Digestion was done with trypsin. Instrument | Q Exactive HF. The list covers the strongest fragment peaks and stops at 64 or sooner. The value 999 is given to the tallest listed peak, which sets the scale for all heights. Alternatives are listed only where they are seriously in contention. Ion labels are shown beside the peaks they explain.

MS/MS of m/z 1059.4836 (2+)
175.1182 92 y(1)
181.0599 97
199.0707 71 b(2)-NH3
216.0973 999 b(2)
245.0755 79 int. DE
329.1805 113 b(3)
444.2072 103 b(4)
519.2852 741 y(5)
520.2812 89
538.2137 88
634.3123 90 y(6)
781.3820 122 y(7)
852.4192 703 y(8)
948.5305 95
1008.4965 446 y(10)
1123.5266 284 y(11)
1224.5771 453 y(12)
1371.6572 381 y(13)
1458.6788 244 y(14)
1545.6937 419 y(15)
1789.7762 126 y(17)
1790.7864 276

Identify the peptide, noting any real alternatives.
SQIDESSFTDGVAFDGSSIR
Confidence in the match: 0.99
Could also be: n/a

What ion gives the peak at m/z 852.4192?
That's y(8) at m/z 852.4192, in other words the last 8 residues (AFDGSSIR), charge 1+.